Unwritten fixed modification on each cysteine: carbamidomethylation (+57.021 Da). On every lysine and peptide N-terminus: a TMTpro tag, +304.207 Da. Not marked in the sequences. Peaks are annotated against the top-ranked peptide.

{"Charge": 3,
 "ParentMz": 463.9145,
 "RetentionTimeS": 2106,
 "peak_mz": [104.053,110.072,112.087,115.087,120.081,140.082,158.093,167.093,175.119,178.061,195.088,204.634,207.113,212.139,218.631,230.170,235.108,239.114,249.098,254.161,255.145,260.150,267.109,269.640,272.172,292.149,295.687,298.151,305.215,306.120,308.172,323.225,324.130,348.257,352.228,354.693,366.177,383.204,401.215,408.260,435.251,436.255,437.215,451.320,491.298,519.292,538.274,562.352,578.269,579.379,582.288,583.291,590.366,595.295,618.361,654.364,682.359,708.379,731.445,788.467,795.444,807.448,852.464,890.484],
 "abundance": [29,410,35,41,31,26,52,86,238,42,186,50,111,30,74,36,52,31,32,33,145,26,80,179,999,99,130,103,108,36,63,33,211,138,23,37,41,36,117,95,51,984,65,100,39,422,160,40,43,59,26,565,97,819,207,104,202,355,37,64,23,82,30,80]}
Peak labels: 175.119 (y1), 272.172 (y2), 401.215 (y3), 538.274 (y4), 269.640 (y4^2), 595.295 (y5), 298.151 (y5^2), 708.379 (y6), 354.693 (y6^2), 807.448 (y7), 436.255 (b1), 583.291 (b2), 682.359 (b3), 795.444 (b4), 852.464 (b5), 158.093 (y1-17), 254.161 (y2-18), 255.145 (y2-17), 383.204 (y3-18), 578.269 (y5-17), 890.484 (y8-64), 519.292 (b2-64), 618.361 (b3-64), 731.445 (b4-64), 788.467 (b5-64), 408.260 (a1), 654.364 (a3), 167.093 (int GH-28), 195.088 (int GH), 239.114 (int HE-28), 249.098 (int HE-18), 267.109 (int HE), 306.120 (int GHE-18), 308.172 (int LGH), 324.130 (int GHE), 437.215 (int LGHE), 104.053 (M immonium), 110.072 (H immonium), 112.087 (R-17 immonium), 305.215 (intact tag)
Top candidate: MM[Oxidation]VLGHEPR
Posterior probability: 99%
Mods: oxidation on M2; Formula: C53[13C]7H101N15[15N]2O16S2; Monoisotopic mass: 1388.7229 Da; Precursor error: -0.9 ppm; Bonds covered: 8 of 8; Protein match: 26S proteasome non-ATPase regulatory subunit 14 (PSMD14, O00487); Species: Homo sapiens; Precursor neutral mass: 1388.722 Da; Termini: one end was not made by the enzyme

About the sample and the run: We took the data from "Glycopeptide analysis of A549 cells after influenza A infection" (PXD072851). The protease here was trypsin. How were the ions fragmented? By HCD.